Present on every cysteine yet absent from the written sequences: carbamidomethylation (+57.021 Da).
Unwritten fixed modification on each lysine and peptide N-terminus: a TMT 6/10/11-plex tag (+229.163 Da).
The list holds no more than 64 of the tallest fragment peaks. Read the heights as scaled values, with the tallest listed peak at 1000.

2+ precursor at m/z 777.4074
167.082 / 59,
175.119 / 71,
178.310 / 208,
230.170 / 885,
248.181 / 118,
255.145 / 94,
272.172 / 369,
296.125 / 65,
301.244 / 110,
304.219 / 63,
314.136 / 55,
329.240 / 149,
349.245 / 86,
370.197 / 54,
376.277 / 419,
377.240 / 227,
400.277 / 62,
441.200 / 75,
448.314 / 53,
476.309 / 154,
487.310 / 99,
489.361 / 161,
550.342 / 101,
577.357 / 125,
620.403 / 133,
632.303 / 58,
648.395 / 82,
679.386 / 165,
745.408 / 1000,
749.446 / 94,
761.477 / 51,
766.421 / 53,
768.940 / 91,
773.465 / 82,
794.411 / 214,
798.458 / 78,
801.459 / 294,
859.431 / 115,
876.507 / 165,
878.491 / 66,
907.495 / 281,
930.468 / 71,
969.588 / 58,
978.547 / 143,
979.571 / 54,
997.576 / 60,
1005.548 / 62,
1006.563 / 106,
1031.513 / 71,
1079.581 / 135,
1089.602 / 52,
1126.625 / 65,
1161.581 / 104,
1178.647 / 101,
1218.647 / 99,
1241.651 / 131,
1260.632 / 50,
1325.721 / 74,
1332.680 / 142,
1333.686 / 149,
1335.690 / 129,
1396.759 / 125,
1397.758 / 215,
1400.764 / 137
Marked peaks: 175.119: y1 +R, 272.172: y2 +P, 329.240: b1 +V, 400.277: b2 +A, 487.310: b3 +S, 794.411: b5 +CF, 907.495: b6 +L, 1006.563: b7 +V, 255.145: y2-NH3, 1161.581: y10-CH4SO, 1089.602: b8-CH4SO, 1218.647: b9-CH4SO, 301.244: a1, 745.408: precursor-CH4SO²⁺, 230.170: cleaved tag
Best match: VASCFLVM(+15.99)EPR, confident
Modifications: oxidation on M8
Formula: C65[13C]4H113N16[15N]O19S2
Error: +3.7 ppm
Explained intensity: 40%
Observed mass: 1552.800 Da
Order not fixed by the main ion series: C4-F5, M8-E9
Further peaks fit a co-eluting peptide: FVTALDESSK (2+), giving 376.277: y1, 476.309: b2, 550.342: y3, 577.357: b3, 648.395: b4, 679.386: y4, 761.477: b5, 876.507: b6, 1005.548: b7, 1079.581: y8, 1178.647: y9

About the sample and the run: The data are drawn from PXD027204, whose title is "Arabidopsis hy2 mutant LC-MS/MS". Derived from Arabidopsis thaliana. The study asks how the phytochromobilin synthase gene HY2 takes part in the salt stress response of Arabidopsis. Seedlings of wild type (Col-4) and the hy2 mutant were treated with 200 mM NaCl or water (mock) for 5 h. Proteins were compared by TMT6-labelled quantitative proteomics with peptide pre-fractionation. Proteolytic enzyme: trypsin. MS/MS on Orbitrap Fusion Lumos, fragmentation by HCD.